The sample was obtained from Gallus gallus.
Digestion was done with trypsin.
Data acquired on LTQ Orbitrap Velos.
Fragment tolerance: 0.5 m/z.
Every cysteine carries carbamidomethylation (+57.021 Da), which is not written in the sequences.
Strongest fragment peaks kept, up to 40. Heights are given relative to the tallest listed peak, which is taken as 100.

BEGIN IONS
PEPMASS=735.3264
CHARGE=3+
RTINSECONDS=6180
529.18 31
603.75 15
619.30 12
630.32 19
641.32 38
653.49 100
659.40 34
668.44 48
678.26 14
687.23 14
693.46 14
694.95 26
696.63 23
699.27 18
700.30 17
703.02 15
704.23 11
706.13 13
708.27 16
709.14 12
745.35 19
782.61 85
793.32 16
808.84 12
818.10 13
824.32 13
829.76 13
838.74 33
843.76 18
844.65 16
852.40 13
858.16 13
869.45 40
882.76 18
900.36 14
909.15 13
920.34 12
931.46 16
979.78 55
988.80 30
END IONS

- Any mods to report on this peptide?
  Reportable modification: yes; oxidation on M11.

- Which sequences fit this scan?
  LDPDSLDIEQM(ox)WDTPCPR
P(correct): 0.99

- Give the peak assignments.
  529.18 y4; 603.75 y9²⁺; 630.32 y5; 641.32 b6; 668.44 y10²⁺; 745.35 y6; 782.61 y12²⁺; 838.74 b14²⁺ or y13²⁺; 869.45 b8; 931.46 y7

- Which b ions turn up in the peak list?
  b6 and b8.

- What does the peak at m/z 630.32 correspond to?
  The peak at m/z 630.32 is the ion y5, which here means the last 5 residues (TPCPR), charge 1+.